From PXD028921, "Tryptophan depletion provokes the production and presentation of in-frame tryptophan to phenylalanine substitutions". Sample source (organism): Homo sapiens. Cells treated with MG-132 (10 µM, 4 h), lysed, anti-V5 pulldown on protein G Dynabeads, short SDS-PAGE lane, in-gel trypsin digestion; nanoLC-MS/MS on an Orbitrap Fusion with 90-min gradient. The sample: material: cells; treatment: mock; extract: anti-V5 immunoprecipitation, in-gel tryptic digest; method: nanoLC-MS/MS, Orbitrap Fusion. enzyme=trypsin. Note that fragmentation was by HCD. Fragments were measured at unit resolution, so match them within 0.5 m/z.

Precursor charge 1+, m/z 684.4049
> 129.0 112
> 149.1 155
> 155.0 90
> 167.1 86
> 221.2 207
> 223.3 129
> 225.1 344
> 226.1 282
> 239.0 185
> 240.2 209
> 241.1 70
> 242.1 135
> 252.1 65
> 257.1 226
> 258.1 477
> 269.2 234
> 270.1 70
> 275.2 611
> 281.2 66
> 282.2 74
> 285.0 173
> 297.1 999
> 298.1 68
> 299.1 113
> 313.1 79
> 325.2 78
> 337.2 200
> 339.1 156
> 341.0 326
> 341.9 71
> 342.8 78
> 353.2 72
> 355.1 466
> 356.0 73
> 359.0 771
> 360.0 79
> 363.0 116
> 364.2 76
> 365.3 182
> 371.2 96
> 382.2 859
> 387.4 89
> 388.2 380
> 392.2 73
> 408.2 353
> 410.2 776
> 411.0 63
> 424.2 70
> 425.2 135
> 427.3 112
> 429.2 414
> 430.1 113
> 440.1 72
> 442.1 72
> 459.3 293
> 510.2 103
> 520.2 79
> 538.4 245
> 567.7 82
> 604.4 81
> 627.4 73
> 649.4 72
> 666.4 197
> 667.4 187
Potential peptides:
#1 GPAAIQK (prob. 99%)
Backbone bonds with an ion: 5 of 6
From protein: Keratin, type I cytoskeletal 9 (KRT9, P35527)
Location: 193-199
Organism: Homo sapiens
Measured neutral mass: 683.398 Da
Order taken from the database: G1-P2
Identified fragments:
275.2  y2
388.2  y3
459.3  y4
155.0  b2
297.1  b4
410.2  b5
538.4  b6
129.0  y1-H2O
257.1  y2-H2O
258.1  y2-NH3
371.2  y3-NH3
392.2  b5-H2O
269.2  a4
382.2  a5
666.4  p-H2O
411.0  b5 isotope